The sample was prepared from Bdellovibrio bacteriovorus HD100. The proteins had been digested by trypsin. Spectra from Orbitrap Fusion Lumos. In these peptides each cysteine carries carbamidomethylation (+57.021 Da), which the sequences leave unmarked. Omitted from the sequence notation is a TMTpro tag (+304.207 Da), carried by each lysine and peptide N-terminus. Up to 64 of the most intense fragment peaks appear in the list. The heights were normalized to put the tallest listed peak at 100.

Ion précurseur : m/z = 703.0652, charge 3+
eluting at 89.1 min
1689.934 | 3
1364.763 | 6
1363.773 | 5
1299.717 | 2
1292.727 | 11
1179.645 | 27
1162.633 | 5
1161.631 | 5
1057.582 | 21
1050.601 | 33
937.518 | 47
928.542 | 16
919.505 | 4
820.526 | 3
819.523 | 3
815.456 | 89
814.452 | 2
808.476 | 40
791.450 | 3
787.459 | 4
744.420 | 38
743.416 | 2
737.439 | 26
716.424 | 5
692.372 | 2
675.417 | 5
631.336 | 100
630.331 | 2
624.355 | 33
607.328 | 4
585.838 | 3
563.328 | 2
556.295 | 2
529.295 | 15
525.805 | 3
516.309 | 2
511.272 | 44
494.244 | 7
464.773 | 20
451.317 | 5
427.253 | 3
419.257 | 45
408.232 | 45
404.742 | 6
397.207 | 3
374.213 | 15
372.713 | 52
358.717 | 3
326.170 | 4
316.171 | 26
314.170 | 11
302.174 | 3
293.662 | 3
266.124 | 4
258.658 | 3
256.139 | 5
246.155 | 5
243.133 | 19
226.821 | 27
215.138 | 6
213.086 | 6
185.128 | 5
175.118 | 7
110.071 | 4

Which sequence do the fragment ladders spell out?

For precursor m/z 703.0652 and charge 3+: neutral mass 2106.174 Da.

y ladder, starting at 19.018 for water plus a proton, read from the C-terminus:
y1 175.118: +156.100 = R
y2 246.155: +71.037 = A
y3 374.213: +128.058 = Q
y4 511.272: +137.059 = H
y5 624.355: +113.083 = L/I
y6 737.439: +113.084 = L/I
y7 808.476: +71.037 = A
y8 937.518: +129.042 = E
y9 1050.601: +113.083 = L/I
y10 1179.645: +129.044 = E
y11 1292.727: +113.082 = L/I
y12 1363.773: +71.046 = A
Gap between the last y ion and the whole peptide (MH+): 743.41 = residues not identified by this step

b series, read from the N-terminus, beginning at a proton (1.007):
b1 419.257: +418.250 = N with the terminal +304.21
b2 516.309: +97.052 = P
b3 631.336: +115.027 = D
b4 744.420: +113.084 = L/I
b5 815.456: +71.036 = A
b6 928.542: +113.086 = L/I
b7 1057.582: +129.040 = E
b9 1299.717: +242.135 = a gap that could be E + L/I

The matching sequence is NPDLALELEALLHQAR, which has a calculated mass of 2106.176 Da. Telling L from I takes more than these masses.

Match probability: 99%
Identified fragments: 110.07 immonium H | 175.12 y(1) | 185.13 internal-LA | 213.09 internal-PD | 215.14 internal-LE-28 | 243.13 internal-LE | 246.16 y(2) | 256.14 y(4)^2 | 266.12 internal-HQ | 314.17 internal-ALE | 326.17 internal-PDL | 374.21 y(3) | 397.21 internal-PDLA | 404.74 y(7)^2 | 419.26 b(1) | 427.25 internal-LALE | 494.24 y(4)-17 | 511.27 y(4) | 516.31 b(2) | 525.81 y(9)^2 | 607.33 y(5)-17 | 624.36 y(5) | 631.34 b(3) | 716.42 a(4) | 737.44 y(6) | 744.42 b(4) | 787.46 a(5) | 791.45 y(7)-17 | 808.48 y(7) | 815.46 b(5) | 919.51 y(8)-18 | 928.54 b(6) | 937.52 y(8) | 1050.60 y(9) | 1057.58 b(7) | 1161.63 y(10)-18 | 1162.63 y(10)-18 M+1 | 1179.65 y(10) | 1292.73 y(11) | 1299.72 b(9) | 1363.77 y(12)